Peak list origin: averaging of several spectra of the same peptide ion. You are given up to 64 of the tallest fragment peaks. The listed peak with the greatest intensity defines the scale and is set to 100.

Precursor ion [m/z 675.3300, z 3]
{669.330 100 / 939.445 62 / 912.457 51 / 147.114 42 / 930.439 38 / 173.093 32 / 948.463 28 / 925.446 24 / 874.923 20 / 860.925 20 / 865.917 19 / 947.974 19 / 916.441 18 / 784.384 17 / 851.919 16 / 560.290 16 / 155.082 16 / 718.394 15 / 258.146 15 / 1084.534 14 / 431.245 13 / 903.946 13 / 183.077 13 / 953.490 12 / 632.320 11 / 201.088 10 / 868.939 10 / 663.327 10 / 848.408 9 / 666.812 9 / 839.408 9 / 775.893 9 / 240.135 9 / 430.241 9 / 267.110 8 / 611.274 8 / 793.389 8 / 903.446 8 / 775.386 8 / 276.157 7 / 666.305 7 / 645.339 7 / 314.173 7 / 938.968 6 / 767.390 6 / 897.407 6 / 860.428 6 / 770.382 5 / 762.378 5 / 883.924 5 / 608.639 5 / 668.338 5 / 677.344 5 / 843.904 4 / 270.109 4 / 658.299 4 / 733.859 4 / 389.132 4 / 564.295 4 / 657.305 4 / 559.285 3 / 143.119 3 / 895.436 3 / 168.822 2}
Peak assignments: 147.114 -> y1 +K, 276.157 -> y2 +E, 897.407 -> y7, 718.394 -> y11++, 868.939 -> y14++ +GED, 912.457 -> y15++ +S, 608.639 -> y15+++, 947.974 -> y16++ +A, 632.320 -> y16+++, 201.088 -> b2 +EA, 564.295 -> b10++, 677.344 -> b12++ +PE, 793.389 -> b14++ +MT, 874.923 -> b15++ +Y, 939.445 -> b16++ +E, 258.146 -> y2-H2O, 767.390 -> y12-NH3++, 860.428 -> y14-NH3++, 903.446 -> y15-H2O++, 903.946 -> y15-NH3++, 938.968 -> y16-H2O++, 183.077 -> b2-H2O, 270.109 -> b3-H2O, 668.338 -> b12-H2O++, 733.859 -> b13-H2O++, 784.384 -> b14-H2O++, 865.917 -> b15-H2O++, 930.439 -> b16-H2O++, 173.093 -> a2, 669.330 -> precursor-H2O+++, 389.132 -> SGED internal, 948.463 -> y16++ isotope
Best candidate: EASGEDLLRRPEMTYEK - near certain, 99%
Elemental formula: C85H138N24O31S
Intensity explained: 66%
Bond coverage: 9 of 16
Protein: tRNA uridine 5-carboxymethylaminomethyl modification enzyme MnmG (mnmG, P0A6U3)
Organism: Escherichia coli
Stretches of unproven order: G4-D6, L7-R10, P11-E12, M13-T14

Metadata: Sample source (organism): Escherichia coli. Peptides were fragmented with HCD.